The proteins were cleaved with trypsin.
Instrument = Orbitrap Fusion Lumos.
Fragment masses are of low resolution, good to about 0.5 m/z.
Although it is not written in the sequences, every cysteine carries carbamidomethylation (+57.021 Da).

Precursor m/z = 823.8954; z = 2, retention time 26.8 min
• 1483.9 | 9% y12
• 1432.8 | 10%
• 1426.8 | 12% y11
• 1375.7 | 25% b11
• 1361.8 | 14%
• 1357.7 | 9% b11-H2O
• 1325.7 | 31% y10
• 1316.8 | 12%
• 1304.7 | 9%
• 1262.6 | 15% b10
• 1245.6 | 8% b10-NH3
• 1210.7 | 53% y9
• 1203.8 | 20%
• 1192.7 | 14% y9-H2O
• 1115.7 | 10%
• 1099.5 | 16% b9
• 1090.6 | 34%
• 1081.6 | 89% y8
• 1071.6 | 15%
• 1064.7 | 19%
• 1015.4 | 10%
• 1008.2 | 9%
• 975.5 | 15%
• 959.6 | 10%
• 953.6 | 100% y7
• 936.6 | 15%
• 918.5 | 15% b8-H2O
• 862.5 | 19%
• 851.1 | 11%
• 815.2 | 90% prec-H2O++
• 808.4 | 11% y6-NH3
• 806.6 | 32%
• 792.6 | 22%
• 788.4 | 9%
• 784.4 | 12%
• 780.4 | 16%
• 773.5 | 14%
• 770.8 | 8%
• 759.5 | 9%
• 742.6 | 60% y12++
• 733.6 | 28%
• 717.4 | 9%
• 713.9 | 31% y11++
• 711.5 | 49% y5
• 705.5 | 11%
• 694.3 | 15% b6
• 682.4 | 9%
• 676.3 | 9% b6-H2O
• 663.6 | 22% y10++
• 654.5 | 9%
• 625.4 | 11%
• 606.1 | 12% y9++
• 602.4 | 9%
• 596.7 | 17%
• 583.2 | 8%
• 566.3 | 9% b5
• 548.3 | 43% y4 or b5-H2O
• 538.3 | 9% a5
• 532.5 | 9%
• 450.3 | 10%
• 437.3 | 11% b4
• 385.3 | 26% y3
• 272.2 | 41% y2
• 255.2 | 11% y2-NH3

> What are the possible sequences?
YGTDEQKNYYLPR
Match probability: 0.99

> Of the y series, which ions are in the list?
y2, y3, y5, y7, y8, y9, y10, y11 and y12.